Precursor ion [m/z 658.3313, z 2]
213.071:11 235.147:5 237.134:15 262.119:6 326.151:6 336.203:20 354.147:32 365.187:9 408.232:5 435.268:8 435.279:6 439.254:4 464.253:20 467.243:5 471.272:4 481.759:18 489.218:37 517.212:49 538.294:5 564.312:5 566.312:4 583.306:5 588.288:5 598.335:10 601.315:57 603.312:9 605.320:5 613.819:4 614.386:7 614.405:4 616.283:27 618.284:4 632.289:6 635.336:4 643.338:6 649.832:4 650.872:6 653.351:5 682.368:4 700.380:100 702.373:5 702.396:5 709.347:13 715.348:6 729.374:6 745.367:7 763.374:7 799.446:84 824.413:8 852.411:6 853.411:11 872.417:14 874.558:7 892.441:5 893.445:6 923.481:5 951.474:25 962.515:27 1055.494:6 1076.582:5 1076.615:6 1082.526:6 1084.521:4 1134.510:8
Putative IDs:
1. C[Pyro-carbamidomethyl]PLYVVHVMSK (medium)
Observed mass: 1314.648 Da
What each peak is:
213.071: a2
237.134: int. VH
326.151: a3
336.203: int. VVH
354.147: b3
365.187: y3
464.253: y4
467.243: b8-H2O 2+
481.759: y8 2+
489.218: a4
517.212: b4
538.294: y9 2+
583.306: y5-H2O
588.288: a5
601.315: y5
616.283: b5
682.368: y6-H2O
700.380: y6
715.348: b6
799.446: y7
824.413: a7
852.411: b7
923.481: a8
951.474: b8
962.515: y8
1082.526: b9

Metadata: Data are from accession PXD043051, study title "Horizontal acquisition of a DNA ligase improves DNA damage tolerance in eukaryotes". Organism(s): Adineta vaga. Sample conditions: material: whole animal soluble protein extract. Protease: trypsin. The data come from timsTOF Pro.